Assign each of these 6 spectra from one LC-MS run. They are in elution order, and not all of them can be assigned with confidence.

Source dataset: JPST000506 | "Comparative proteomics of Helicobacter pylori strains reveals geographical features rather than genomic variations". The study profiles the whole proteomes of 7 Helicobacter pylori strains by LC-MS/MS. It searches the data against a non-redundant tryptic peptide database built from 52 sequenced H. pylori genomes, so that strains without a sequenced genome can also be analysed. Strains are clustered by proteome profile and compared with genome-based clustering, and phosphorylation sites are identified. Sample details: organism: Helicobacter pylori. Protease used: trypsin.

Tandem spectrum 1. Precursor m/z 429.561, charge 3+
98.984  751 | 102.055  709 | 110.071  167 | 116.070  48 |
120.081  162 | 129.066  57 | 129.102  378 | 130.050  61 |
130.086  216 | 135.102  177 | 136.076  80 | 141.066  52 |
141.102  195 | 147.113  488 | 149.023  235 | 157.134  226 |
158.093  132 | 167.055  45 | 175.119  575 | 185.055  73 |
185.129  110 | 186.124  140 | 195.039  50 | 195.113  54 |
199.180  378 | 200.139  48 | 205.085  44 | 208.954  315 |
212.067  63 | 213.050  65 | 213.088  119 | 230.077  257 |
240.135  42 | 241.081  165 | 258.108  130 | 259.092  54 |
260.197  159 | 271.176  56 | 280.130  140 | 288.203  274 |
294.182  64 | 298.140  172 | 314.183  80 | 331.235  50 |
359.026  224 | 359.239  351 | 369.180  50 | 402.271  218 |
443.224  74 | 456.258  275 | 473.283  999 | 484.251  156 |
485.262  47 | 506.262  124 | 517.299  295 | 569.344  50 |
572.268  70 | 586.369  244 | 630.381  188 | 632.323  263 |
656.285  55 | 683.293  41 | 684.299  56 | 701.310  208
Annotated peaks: 175.119 (y1), 288.203 (y2), 359.239 (y3), 473.283 (y4), 586.369 (y5), 186.124 (b1), 314.183 (b2), 443.224 (b3), 572.268 (b4), 701.310 (b5), 158.093 (y1-NH3), 271.176 (y2-NH3), 456.258 (y4-NH3), 569.344 (y5-NH3), 102.055 (imm. E)
Peptide: [+57.0215]-KQEEELNALR
Probability correct: 35%
Other possibilities: KQE[+57.0215]EELNALR (prob. 25%); K[+57.0215]QEEELNALR (prob. 15%); KQEE[+57.0215]ELNALR (prob. 10%)
The site of the modification is ambiguous.

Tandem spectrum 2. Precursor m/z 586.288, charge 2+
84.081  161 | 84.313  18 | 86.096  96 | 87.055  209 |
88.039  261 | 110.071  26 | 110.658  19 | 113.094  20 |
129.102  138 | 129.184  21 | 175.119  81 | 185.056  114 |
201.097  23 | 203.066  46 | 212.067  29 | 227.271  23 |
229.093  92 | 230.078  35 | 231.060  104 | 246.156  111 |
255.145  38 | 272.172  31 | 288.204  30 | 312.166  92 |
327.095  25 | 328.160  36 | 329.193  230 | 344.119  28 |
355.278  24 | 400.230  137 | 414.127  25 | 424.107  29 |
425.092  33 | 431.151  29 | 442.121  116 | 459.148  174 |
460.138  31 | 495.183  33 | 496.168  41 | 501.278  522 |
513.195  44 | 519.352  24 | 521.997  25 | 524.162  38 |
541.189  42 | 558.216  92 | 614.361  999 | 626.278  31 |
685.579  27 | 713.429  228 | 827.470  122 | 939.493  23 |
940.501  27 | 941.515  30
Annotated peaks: 175.119 (y1), 272.172 (y2), 329.193 (y3), 400.230 (y4), 501.278 (y5), 614.361 (y6), 713.429 (y7), 827.470 (y8), 941.515 (y9), 231.060 (b2), 459.148 (b4), 558.216 (b5), 255.145 (y2-NH3), 312.166 (y3-NH3), 327.095 (b3-H2O), 442.121 (b4-NH3), 541.189 (b5-NH3), 88.039 (a1), 203.066 (a2), 431.151 (a4), 201.097 (int. NN-CO), 229.093 (int. NN), 230.078 (int. DN), 328.160 (int. NNV), 344.119 (int. DNN), 86.096 (imm. L/I), 87.055 (imm. N)
Peptide: DDNNVITAGPR
Probability correct: 99%
Other possibilities: nothing close
Modified residues: none; Elemental formula: C47H78N16O19; Calculated mass: 1170.5629 Da; Cleavage: one end was not made by the enzyme; Order taken from the database: none

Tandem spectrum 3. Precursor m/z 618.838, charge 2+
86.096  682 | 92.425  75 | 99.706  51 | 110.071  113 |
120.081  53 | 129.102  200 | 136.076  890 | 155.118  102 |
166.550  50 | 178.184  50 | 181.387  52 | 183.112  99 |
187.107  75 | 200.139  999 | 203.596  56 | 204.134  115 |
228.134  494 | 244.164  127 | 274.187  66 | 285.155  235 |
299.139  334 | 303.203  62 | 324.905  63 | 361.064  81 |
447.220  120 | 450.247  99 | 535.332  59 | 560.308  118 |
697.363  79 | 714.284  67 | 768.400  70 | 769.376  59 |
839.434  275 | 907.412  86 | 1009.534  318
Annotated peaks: 204.134 (y2), 447.220 (y4), 560.308 (y5), 697.363 (y6), 768.400 (y7), 839.434 (y8), 1009.534 (y10), 228.134 (b2), 285.155 (b3), 129.102 (y1-H2O), 187.107 (y2-NH3), 200.139 (a2), 86.096 (imm. L/I), 110.071 (imm. H)
Peptide: NIGIAAHID[+57.0215]AGK
Probability correct: 65%
Other possibilities: NIGIAAHIDAGK[+57.0215] (prob. 5%)
The site of the modification is ambiguous.

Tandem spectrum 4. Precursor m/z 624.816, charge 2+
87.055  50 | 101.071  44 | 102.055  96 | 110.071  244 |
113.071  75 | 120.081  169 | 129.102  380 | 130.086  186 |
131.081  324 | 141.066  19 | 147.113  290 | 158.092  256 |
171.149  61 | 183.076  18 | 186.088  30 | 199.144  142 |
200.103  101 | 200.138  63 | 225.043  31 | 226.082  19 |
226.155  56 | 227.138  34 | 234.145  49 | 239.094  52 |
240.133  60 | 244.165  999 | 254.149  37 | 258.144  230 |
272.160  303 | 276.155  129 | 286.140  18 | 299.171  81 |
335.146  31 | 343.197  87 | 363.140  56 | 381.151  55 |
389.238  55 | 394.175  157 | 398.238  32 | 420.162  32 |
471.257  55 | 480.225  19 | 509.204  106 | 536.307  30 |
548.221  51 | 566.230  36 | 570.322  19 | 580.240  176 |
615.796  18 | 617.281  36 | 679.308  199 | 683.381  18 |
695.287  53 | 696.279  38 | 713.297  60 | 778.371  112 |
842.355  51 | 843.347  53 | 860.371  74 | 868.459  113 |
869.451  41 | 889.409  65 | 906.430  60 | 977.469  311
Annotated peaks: 147.113 (y1), 234.145 (y2), 394.175 (y3), 509.204 (y4), 580.240 (y5), 679.308 (y6), 778.371 (y7), 906.430 (y8), 977.469 (y9), 272.160 (b2), 343.197 (b3), 471.257 (b4), 570.322 (b5), 129.102 (y1-H2O), 130.086 (y1-NH3), 889.409 (y8-NH3), 254.149 (b2-H2O), 131.081 (a1), 244.165 (a2), 171.149 (int. VV-CO), 199.144 (int. VV), 200.103 (int. AQ), 286.140 (int. VAD), 299.171 (int. AQV), 398.238 (int. AQVV), 101.071 (imm. Q)
Peptide: [+57.0215]-TIAQVVADC[+57.0215]SK
Probability correct: 70%
Other possibilities: nothing close

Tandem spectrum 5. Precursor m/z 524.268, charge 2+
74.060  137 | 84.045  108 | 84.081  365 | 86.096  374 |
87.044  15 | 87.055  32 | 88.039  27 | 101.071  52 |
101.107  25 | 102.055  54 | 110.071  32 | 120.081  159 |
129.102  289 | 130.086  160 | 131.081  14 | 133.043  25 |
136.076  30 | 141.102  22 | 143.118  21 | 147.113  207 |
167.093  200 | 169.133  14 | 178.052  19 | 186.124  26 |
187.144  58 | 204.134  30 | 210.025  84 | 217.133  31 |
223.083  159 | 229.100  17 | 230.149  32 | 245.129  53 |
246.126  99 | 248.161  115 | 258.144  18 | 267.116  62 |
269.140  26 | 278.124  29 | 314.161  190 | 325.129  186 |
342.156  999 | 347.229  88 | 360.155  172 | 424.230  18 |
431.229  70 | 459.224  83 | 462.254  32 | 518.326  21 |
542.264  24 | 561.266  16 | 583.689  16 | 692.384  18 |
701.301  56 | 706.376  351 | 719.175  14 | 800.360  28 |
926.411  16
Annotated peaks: 147.113 (y1), 248.161 (y2), 347.229 (y3), 462.254 (y4), 706.376 (y6), 342.156 (b2), 701.301 (b5), 800.360 (b6), 129.102 (y1-H2O), 130.086 (y1-NH3), 230.149 (y2-H2O), 314.161 (a2), 217.133 (int. PF-CO), 245.129 (int. PF), 360.155 (int. PFD), 459.224 (int. PFDV), 74.060 (imm. T), 84.081 (imm. K-NH3), 88.039 (imm. D), 101.107 (imm. K), 110.071 (imm. H), 120.081 (imm. F)
Peptide: FH[+57.0215]PFDVTK
Probability correct: 55%
Other possibilities: [+57.0215]-FHPFDVTK (prob. 20%)
The site of the modification is ambiguous.

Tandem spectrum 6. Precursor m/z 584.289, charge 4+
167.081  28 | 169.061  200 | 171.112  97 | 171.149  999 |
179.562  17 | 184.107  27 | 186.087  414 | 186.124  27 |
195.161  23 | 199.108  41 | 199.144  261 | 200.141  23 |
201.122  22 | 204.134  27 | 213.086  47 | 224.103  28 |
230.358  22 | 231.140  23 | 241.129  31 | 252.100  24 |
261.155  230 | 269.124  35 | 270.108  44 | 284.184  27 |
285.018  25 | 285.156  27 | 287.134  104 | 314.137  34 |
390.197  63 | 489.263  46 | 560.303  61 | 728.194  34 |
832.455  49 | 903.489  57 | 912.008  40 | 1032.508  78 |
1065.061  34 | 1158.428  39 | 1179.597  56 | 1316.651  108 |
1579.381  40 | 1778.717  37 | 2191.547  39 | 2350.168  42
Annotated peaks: 204.134 (y2), 261.155 (y3), 390.197 (y4), 489.263 (y5), 560.303 (y6), 832.455 (y8), 903.489 (y9), 1179.597 (y11), 1316.651 (y12), 199.144 (b2), 186.124 (y2-H2O), 171.149 (a2), 171.112 (int. AV), 186.087 (int. GQ), 199.108 (int. TP), 269.124 (int. GQT-H2O), 285.156 (int. VGQ), 287.134 (int. GQT)
Peptide: VVGQTPTDGYHFEASK[+57.0215]AVEGGK
Probability correct: 40%
Other possibilities: nothing close